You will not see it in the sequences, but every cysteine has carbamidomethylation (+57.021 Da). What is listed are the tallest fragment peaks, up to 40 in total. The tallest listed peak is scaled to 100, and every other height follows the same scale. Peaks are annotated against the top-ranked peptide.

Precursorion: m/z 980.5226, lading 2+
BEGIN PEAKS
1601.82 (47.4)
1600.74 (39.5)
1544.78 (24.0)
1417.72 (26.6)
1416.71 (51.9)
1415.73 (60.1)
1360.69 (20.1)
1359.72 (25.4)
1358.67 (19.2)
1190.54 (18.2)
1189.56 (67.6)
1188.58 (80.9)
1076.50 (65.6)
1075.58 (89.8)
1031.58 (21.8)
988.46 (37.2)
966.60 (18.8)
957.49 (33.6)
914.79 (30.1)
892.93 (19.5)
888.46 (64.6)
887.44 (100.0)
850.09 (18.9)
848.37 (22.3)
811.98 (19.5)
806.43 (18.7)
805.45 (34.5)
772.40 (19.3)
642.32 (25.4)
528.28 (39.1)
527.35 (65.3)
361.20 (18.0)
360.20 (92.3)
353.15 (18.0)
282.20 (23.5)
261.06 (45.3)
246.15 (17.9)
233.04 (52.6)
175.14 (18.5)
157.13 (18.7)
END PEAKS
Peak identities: y1 +R = 175.14 | y8 = 887.44 | y9 +T = 988.46 | y10 +S = 1075.58 | y11 +L = 1188.58 | y13 +GI = 1358.67 | y14 +G = 1415.73 | y16 +GQ = 1600.74 | b2 +M(+15.99)L = 261.06 | b3 +V = 360.20 | b8 = 772.40 | y1-H2O = 157.13 | a2 = 233.04 | b7-NH3 or y12-H2O(2+) = 642.32 | b3 isotope = 361.20 | y8 isotope = 888.46 | y10 isotope = 1076.50 | y11 isotope = 1189.56 | y14 isotope = 1416.71 | y16 isotope = 1601.82
Putative IDs:
1. M(+15.99)LVGQGGILSTPAASCIIR | secure, 99%
PTMs: oxidation on M1
Elemental formula: C83H146N24O26S2
Theoretical neutral mass: 1959.0282 Da
Precursor error: +1.3 ppm
Share of listed intensity explained: 66%
Bonds covered: 9 of 18
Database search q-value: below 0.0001
Precursor neutral mass: 1959.031 Da

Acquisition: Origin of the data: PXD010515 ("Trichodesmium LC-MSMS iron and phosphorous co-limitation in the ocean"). Organism(s): Trichodesmium erythraeum IMS101. Sample details: strain: IMS101. Digestion was done with trypsin. Tandem mass spectra were obtained on Orbitrap Fusion. Expect fragment mass errors of up to 0.5 m/z.